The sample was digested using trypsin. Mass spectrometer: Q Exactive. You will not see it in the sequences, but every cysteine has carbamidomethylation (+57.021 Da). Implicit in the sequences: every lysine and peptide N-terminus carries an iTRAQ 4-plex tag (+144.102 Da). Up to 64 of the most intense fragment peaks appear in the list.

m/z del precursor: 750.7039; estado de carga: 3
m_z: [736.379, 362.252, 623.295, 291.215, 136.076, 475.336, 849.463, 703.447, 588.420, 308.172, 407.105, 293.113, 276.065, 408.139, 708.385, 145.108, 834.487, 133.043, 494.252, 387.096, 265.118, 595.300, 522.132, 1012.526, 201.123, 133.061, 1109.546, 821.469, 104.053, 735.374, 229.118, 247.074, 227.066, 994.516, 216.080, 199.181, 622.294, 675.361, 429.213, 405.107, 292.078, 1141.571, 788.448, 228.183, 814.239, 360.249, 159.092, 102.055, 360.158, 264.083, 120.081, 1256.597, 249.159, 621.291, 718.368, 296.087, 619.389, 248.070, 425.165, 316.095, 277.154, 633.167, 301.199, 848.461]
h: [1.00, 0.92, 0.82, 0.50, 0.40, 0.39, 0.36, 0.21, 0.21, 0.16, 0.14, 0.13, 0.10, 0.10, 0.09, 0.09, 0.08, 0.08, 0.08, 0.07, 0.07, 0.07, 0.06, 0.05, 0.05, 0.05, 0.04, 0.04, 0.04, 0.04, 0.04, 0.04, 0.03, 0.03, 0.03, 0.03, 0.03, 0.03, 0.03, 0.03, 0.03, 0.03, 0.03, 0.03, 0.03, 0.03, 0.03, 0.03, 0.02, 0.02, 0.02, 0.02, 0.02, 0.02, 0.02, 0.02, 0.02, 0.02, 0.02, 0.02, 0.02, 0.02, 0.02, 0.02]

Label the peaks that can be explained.
y_1 +K = 291.215, y_2 +A = 362.252, y_3 +I = 475.336, y_4 +L = 588.420, y_5 +D = 703.447, y_6 +M = 834.487, y_7 +C = 994.516, y_8 +D = 1109.546, b_1 +Y = 308.172, b_2 +W = 494.252, b_3 +E = 623.295, b_4 +L = 736.379, b_5 +I = 849.463, b_6 +Y = 1012.526, b_7 +E = 1141.571, b_8 +D = 1256.597, b_4-H2O = 718.368, a_3 = 595.300, a_4 = 708.385, a_5 = 821.469, int. DL-CO = 201.123, int. DL = 229.118, int. MD = 247.074, int. DC-CO = 248.070, int. IY-CO = 249.159, int. CM-CO = 264.083, int. YE-CO = 265.118, int. DC = 276.065, int. IY = 277.154, int. CM = 292.078, int. YE = 293.113, int. MDL = 360.158, int. EDC-H2O = 387.096, int. EDC = 405.107, int. DCM = 407.105, int. YED = 408.139, int. WEL = 429.213, int. DCMD = 522.132, immonium E = 102.055, immonium M = 104.053, immonium C(cam) = 133.043, immonium Y = 136.076, immonium W = 159.092, intact tag = 145.108

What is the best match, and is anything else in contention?
YWELIYEDCMDLIAK
Certainty: high
Other candidates: none found

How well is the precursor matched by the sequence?
The calculated value is m/z 750.7070, and the resulting error is -4.1 ppm.

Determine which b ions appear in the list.
b1, b2, b3, b4, b5, b6, b7 and b8.

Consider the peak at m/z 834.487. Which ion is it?
m/z 834.487 is identified as y_6, representing the last 6 residues (MDLIAK), charge 1+.